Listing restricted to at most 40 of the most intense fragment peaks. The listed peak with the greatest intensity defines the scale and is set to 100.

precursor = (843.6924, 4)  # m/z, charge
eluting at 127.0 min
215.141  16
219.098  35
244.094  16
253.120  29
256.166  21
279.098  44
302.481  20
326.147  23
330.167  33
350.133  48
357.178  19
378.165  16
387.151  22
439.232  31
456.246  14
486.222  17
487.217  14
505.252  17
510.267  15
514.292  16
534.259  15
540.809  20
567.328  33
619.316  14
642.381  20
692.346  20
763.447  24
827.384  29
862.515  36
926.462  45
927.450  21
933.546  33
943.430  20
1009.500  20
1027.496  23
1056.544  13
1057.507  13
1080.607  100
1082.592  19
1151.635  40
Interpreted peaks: 219.098: y2; 514.292: y5; 642.381: y6; 1080.607: y10; 540.809: y10++; 1151.635: y11; 256.166: b3; 827.384: b9; 926.462: b10; 1027.496: b11; 567.328: y11-H2O++; 1009.500: b11-H2O; 244.094: internal DAG; 326.147: internal PNN; 330.167: internal TLD; 350.133: internal YDA; 357.178: internal ADAV; 378.165: internal VYD; 387.151: internal EADA; 439.232: internal PNNL
Match: AIAANEADAVTLDAGLVYDAYLAPNNLKPVVAE 90%
Chemical formula: C151H239N37O50; Calculated mass: 3370.7297 Da; Error: +3.2 ppm; Intensity explained: 60%; Bond coverage: 9 of 32; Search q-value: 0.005; Organism: Homo sapiens; Observed mass: 3370.740 Da; Cleavage: one end was not made by the enzyme; Order taken from the database: A1-A3, A4-A9, L12-L22, P24-L27, P29-V31, A32-E33

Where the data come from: The sample analysed here came from Homo sapiens. Conditions of this sample: method: label-free LC-MS/MS, Q Exactive HF-X. The digest was prepared with trypsin. Precursor fragmentation: HCD.